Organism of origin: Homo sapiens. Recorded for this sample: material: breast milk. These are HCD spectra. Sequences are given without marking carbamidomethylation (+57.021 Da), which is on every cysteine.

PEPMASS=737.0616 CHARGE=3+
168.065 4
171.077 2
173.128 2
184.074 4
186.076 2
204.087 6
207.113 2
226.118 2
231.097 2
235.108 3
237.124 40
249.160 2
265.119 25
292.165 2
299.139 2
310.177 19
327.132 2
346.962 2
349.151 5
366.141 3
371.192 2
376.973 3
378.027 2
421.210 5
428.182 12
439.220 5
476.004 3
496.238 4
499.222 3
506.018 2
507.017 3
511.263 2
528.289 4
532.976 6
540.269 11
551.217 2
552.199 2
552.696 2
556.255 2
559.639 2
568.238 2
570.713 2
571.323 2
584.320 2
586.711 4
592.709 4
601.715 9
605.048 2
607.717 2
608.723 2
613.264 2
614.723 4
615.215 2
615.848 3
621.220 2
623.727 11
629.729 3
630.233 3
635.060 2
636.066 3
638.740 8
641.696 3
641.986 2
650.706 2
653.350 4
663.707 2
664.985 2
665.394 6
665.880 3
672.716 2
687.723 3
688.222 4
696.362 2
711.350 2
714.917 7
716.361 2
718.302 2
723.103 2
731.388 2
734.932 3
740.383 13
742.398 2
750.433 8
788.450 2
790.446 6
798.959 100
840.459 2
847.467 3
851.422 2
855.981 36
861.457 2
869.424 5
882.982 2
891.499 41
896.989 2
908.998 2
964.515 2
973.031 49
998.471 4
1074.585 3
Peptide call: TYYANPAVVRPHAQIPQRQ (firm, 99%)
Elemental formula: C99H153N31O27
Intensity explained: 59%
Bonds covered: 9 of 18
Protein match: Kappa-casein (CSN3, P07498)
Organism: Homo sapiens
Observed mass: 2208.163 Da
Residues the ladder does not order: T1-Y2, P11-I15, P16-Q19
Labelled peaks:
y4+: 528.289
y9+: 1074.585
y10++: 615.848
y12++: 714.917
y13++: 750.433
y14++: 798.959
y15++: 855.981
y16++: 891.499
y17++: 973.031
b2+: 265.119
b3+: 428.182
b4+: 499.222
b5+: 613.264
y4-NH3+: 511.263
y14-NH3++: 790.446
y15-NH3++: 847.467
y16-NH3++: 882.982
y17-NH3++: 964.515
a2+: 237.124
p-NH3+++: 731.388
int YA-CO: 207.113
int PQ: 226.118
int YA: 235.108
int YY-CO: 299.139
int YY: 327.132
int YAN: 349.151